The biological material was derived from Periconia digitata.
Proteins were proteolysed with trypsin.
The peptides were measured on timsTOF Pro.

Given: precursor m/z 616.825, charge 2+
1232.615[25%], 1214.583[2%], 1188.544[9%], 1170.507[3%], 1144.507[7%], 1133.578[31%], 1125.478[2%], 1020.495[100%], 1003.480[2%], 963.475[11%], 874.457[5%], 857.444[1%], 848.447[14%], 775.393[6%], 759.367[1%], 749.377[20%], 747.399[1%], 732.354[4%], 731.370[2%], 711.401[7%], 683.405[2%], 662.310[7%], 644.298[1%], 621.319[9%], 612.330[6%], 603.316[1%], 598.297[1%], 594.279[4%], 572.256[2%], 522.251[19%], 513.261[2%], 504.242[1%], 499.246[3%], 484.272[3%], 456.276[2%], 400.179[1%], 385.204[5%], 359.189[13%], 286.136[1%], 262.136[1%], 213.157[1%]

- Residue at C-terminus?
  K (lysine).

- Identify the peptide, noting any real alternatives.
  VLGDVQVYPDK [0.99]

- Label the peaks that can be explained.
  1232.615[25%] [unknown], 1214.583[2%] [unknown], 1188.544[9%] [unknown], 1170.507[3%] [unknown], 1144.507[7%] [unknown], 1133.578[31%] [y10], 1125.478[2%] [unknown], 1020.495[100%] [y9], 1003.480[2%] [y9-NH3], 963.475[11%] [y8], 874.457[5%] [b8], 857.444[1%] [b8-NH3], 848.447[14%] [y7], 775.393[6%] [unknown], 759.367[1%] [unknown], 749.377[20%] [y6], 747.399[1%] [unknown], 732.354[4%] [y6-NH3], 731.370[2%] [y6-H2O], 711.401[7%] [b7], 683.405[2%] [a7], 662.310[7%] [unknown], 644.298[1%] [unknown], 621.319[9%] [y5], 612.330[6%] [b6], 603.316[1%] [y5-H2O], 598.297[1%] [unknown], 594.279[4%] [unknown], 572.256[2%] [unknown], 522.251[19%] [y4], 513.261[2%] [unknown], 504.242[1%] [y4-H2O], 499.246[3%] [unknown], 484.272[3%] [b5], 456.276[2%] [a5], 400.179[1%] [internal GDVQ], 385.204[5%] [b4], 359.189[13%] [y3], 286.136[1%] [internal LGD], 262.136[1%] [y2], 213.157[1%] [b2]